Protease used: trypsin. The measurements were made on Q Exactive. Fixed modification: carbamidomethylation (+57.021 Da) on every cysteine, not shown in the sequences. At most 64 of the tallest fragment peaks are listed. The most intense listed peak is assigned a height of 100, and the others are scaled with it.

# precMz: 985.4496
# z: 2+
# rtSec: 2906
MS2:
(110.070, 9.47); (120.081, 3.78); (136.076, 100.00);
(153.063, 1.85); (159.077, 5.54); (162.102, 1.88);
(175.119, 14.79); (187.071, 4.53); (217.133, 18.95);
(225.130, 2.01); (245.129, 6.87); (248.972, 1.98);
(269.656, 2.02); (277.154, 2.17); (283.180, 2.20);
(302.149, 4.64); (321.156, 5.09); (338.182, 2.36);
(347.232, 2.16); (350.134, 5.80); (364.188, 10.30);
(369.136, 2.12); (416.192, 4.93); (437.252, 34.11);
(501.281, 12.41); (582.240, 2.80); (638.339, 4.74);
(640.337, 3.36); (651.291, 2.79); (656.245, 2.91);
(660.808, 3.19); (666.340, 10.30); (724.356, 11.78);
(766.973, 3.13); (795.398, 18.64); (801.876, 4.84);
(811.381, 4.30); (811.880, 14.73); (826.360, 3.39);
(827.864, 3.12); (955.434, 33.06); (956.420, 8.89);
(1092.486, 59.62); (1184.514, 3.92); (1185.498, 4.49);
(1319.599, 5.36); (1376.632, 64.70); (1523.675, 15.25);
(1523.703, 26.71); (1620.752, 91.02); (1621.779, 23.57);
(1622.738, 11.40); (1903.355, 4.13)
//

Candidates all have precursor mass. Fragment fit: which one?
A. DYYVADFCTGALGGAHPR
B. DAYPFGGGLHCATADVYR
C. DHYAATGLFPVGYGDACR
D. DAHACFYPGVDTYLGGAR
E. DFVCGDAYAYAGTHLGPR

B, which is DAYPFGGGLHCATADVYR. Tally of matched b and y ions: 1 for A, 13 for B, 1 for C, 2 for D and 1 for E.

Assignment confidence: high, 99%
Assignments: 110.070 Imm-H; 120.081 Imm-F; 136.076 Imm-Y; 159.077 a2+; 175.119 y1+; 187.071 b2+; 217.133 int(PF-CO); 245.129 int(PF); 302.149 int(PFG); 321.156 y2-NH3+; 338.182 y2+; 350.134 b3+; 369.136 int(HCA); 416.192 int(PFGGG); 437.252 y3+; 724.356 y6+; 795.398 y7+; 801.876 y15-H2O++; 955.434 y8+; 1092.486 y9+; 1319.599 y12+; 1376.632 y13+; 1523.703 y14+; 1620.752 y15+